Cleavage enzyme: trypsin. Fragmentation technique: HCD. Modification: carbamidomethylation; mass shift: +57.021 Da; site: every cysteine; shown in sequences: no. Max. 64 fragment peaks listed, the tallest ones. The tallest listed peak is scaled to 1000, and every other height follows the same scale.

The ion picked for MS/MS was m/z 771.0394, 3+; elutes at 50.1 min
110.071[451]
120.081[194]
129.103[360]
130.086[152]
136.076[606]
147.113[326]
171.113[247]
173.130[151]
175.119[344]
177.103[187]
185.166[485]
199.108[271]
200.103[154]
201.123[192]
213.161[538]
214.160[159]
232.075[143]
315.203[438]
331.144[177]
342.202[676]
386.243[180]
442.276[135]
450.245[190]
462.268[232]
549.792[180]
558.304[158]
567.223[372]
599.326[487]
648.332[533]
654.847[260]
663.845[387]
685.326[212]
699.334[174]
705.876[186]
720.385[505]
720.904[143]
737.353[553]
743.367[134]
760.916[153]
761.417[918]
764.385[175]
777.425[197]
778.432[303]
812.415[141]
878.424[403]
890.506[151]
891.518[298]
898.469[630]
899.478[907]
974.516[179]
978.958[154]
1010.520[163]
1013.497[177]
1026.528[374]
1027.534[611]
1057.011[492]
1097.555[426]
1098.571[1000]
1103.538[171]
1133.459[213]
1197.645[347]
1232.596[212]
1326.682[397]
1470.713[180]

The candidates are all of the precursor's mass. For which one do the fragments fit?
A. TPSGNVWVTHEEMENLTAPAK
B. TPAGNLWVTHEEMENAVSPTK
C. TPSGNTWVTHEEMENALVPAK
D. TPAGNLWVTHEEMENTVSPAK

Option A, TPSGNVWVTHEEMENLTAPAK. Counting the matched b and y ions gives 12 for A, 3 for B, 5 for C and 4 for D.

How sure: 99%
Peak labels:
147.113: y1
315.203: y3
386.243: y4
974.516: y9
1103.538: y10
1232.596: y11
685.326: y12++
1470.713: y13
878.424: y15++
1013.497: y18++
1057.011: y19++
199.108: b2
129.103: y1-H2O
130.086: y1-NH3
201.123: y2-NH3
171.113: a2
110.071: imm. H